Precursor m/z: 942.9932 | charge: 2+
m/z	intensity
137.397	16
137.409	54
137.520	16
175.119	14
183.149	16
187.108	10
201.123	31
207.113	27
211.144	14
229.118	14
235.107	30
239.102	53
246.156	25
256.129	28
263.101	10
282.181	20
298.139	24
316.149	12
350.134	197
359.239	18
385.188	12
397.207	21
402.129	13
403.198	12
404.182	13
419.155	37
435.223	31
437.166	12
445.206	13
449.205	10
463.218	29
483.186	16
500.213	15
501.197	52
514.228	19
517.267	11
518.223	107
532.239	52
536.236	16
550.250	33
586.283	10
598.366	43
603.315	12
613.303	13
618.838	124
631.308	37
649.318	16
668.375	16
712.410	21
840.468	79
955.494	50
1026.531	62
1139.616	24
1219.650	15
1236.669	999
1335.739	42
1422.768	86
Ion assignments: y1 +R at 175.119, y2 +A at 246.156, y3 +I at 359.239, y6 +PAA at 598.366, y7 +N at 712.410, y8 +Q at 840.468, y9 +D at 955.494, y10 +A at 1026.531, y11 +L at 1139.616, y12 +P at 1236.669, y12++ at 618.838, y13 +V at 1335.739, y13++ at 668.375, y14 +S at 1422.768, b2 +SF at 235.107, b3 +D at 350.134, b4 +I at 463.218, b5 +S at 550.250, b6 +V at 649.318, y12-NH3 at 1219.650, b4-H2O at 445.206, b5-H2O at 532.239, b6-H2O at 631.308, a2 at 207.113, a4 at 435.223, int(PL-CO) at 183.149, int(SV) at 187.108, int(IS) at 201.123, int(PL) at 211.144, int(DI) at 229.118, int(FD) at 263.101, int(PLA) at 282.181, int(DIS-H2O) at 298.139, int(DIS) at 316.149, int(PLAD) at 397.207
Proposed peptide: SFDISVPLADQNPAAIAR
Confidence: very strong
Modifications: none | Formula: C83H133N23O27 | Monoisotopic mass: 1883.9741 Da | Precursor mass error: -1.2 ppm | Share of listed intensity explained: 80% | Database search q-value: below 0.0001 | Protein match: ABC-type transport auxiliary lipoprotein component domain-containing protein (Pden_2691, A1B5I4) | Organism: Paracoccus denitrificans | Precursor neutral mass: 1883.972 Da | Order not fixed by the main ion series: S1-F2, P13-A15

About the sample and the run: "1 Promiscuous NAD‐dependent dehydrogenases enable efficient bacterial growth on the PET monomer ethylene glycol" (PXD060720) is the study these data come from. The sample was sourced from Paracoccus denitrificans SD1. Experimental condition: material: cells. Proteolytic enzyme: trypsin. Measured on Orbitrap Exploris 480 (HCD).